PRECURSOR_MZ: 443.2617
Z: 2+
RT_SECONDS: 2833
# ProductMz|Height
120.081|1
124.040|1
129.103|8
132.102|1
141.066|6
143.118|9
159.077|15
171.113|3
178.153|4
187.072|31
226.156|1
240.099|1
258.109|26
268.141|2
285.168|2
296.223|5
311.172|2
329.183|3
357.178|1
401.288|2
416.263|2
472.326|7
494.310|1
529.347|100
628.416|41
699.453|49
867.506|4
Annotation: 132.10 is y1 +I; 401.29 is y3 +RL; 472.33 is y4 +A; 529.35 is y5 +G; 628.42 is y6 +V; 699.45 is y7 +A; 187.07 is b2 +GE; 258.11 is b3 +A; 357.18 is b4 +V; 240.10 is b3-H2O; 159.08 is a2; 329.18 is a4; 143.12 is internal AV-CO; 171.11 is internal AV; 285.17 is internal GAR
Top hit: GEAVGARLI
Assignment confidence: almost certain, 99%
Molecular formula: C38H68N12O12
Precursor mass error: +1.0 ppm
Matched intensity: 89%
Protein's organism: Homo sapiens

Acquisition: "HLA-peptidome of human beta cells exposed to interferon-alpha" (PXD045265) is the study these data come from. The material is from Homo sapiens. Conditions of this sample: strain: ECN90 beta-cell line; material: pancreatic beta cells; treatment: interferon-alpha; fraction: odd HPLC fractions pool. Digestion: none; peptides measured without protease treatment. Spectrometer: Q Exactive HF.